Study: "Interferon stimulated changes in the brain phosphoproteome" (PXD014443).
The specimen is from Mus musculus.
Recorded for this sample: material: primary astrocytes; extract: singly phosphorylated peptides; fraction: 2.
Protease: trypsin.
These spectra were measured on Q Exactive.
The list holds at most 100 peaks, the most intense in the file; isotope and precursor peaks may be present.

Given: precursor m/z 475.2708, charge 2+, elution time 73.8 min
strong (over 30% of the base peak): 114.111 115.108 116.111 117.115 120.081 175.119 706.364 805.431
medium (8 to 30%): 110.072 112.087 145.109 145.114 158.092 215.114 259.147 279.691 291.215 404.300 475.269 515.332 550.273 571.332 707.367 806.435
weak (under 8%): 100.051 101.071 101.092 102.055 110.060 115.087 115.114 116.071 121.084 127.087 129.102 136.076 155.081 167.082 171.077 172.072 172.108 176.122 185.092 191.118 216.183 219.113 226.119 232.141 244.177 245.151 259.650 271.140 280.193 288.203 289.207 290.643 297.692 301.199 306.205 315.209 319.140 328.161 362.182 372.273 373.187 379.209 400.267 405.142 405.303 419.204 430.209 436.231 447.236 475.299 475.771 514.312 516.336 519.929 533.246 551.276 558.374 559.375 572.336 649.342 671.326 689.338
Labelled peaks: 116.11 tag reporter, 115.11 tag reporter, 114.11 tag reporter, 117.12 tag reporter, 120.08 F immonium, 706.36 y7, 175.12 y1, 145.11 cleaved tag, 158.09 y1-NH3, 707.37 y7 13C, 112.09 R-NH3 immonium, 475.27 p++, 550.27 y5, 215.11 y2-NH3, 571.33 b5, 475.77 p++ 13C, 400.27 b3, 244.18 b1, 301.20 b2, 372.27 a3, 419.20 y4-NH3, 319.14 int NGF, 115.11 tag reporter, 216.18 a1, 436.23 y4, 533.25 y5-NH3, 514.31 b4, 362.18 y3-NH3, 271.14 int GVN, 232.14 y2, 172.07 int NG, 649.34 y6, 551.28 y5 13C, 328.16 int GVNG, 121.08 F immonium 13C, 689.34 y7-NH3, 176.12 y1 13C, 572.34 b5 13C, 379.21 y3
Top candidate: [iTRAQ4plex]-VGVNGFGR
ID confidence: 0.99
Other candidates: nothing close
PTMs: an iTRAQ 4-plex tag on the N-terminus | Monoisotopic mass: 948.5263 Da | Explained intensity: 68% | Backbone bonds with an ion: 7 of 7 | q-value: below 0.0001